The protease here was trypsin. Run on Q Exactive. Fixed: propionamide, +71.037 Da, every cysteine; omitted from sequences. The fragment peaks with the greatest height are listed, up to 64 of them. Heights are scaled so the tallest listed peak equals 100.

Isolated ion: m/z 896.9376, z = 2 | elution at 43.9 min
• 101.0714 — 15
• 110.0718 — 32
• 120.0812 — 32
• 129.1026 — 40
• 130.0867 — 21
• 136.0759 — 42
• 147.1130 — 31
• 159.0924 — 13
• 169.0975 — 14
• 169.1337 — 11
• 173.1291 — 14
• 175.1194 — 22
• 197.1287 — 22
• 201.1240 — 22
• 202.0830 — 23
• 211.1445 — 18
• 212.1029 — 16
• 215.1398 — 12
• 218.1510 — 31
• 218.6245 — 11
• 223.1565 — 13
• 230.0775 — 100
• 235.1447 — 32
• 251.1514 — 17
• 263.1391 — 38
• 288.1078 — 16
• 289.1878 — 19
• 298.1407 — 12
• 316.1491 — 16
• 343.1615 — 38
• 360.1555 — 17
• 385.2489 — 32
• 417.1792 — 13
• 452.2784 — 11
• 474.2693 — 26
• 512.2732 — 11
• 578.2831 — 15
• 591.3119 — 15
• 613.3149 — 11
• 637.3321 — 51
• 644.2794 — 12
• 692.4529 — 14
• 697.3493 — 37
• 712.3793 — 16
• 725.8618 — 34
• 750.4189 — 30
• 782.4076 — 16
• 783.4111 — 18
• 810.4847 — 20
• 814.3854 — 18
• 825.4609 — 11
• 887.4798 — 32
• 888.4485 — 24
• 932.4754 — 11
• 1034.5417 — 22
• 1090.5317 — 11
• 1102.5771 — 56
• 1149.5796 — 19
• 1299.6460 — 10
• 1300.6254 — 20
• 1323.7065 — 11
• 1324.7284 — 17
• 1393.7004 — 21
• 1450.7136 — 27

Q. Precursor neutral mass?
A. 1791.861 Da = 2 × (m/z − 1.00728).

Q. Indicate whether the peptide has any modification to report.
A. Negative.

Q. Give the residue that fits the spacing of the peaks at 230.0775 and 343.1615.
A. The interval measures 113.0840 and matches leucine or isoleucine (L/I), residue mass 113.0841.

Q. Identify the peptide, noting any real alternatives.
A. {"NDLGPFDFHIYGQAAK": "99%"}

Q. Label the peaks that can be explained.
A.
y1: 147.11
y2: 218.15
y3: 289.19
y5: 474.27
y6: 637.33
y7: 750.42
y8: 887.48
y9: 1034.54
y10: 1149.58
y12: 1393.70
y12 2+: 697.35
y13: 1450.71
y13 2+: 725.86
y14 2+: 782.41
b2: 230.08
b3: 343.16
y1-H2O: 129.10
y1-NH3: 130.09
y2-NH3: 201.12
a2: 202.08
int(HI-CO): 223.16
int(HI): 251.15
int(PFD): 360.16
int(GPFD): 417.18
immonium Q: 101.07
immonium H: 110.07
immonium F: 120.08
immonium Y: 136.08

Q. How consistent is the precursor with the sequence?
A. Since the calculated m/z is 896.9363, the error works out to +1.5 ppm.

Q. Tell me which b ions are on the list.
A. b2 and b3.